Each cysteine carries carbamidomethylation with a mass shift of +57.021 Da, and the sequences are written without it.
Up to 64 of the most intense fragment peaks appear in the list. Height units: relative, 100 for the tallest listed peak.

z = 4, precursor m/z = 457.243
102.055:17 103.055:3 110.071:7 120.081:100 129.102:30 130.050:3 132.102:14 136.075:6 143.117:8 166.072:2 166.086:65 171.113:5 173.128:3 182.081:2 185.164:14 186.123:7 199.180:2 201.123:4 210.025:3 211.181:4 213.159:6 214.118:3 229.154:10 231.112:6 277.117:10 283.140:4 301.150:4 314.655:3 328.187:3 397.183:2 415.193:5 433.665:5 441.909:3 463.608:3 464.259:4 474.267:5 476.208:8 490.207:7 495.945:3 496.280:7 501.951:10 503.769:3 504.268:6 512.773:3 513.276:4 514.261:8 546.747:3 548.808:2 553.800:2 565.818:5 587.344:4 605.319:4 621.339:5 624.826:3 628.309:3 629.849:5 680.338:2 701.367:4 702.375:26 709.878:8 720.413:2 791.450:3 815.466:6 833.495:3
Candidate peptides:
#1 DGKNVNAGGHKLGLGLEF (highly likely)
Modified residues: none
Formula: C80H128N24O25
Theoretical neutral mass: 1824.9482 Da
Cleavages seen: 7 of 17
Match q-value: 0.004
Protein's organism: Homo sapiens
Precursor neutral mass: 1824.943 Da
Fragment assignments: {"166.086": "y1", "301.150": "b3", "415.193": "b4", "514.261": "b5", "628.309": "b6", "314.655": "b6^2", "624.826": "b13^2", "709.878": "b15^2", "277.117": "y2-H2O", "283.140": "b3-H2O", "397.183": "b4-H2O", "701.367": "b15-NH3^2", "143.117": "internal LG-CO", "171.113": "internal LG", "186.123": "internal GK", "214.118": "internal NV", "102.055": "imm E", "110.071": "imm H", "120.081": "imm F"}

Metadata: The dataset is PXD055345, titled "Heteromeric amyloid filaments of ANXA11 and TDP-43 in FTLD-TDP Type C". The sample was taken from Homo sapiens. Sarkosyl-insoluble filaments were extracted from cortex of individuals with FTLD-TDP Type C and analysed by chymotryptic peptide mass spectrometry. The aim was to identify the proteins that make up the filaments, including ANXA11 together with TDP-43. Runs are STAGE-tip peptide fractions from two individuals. Conditions of this sample: material: prefrontal cortex, sarkosyl-insoluble filament extract; clinical group: FTLD-TDP type C; extract: sarkosyl-insoluble, chymotrypsin digest; fraction: 4. Proteins were digested with chymotrypsin. The peptide ions were fragmented by HCD; the mass spectrometer was Q Exactive Plus.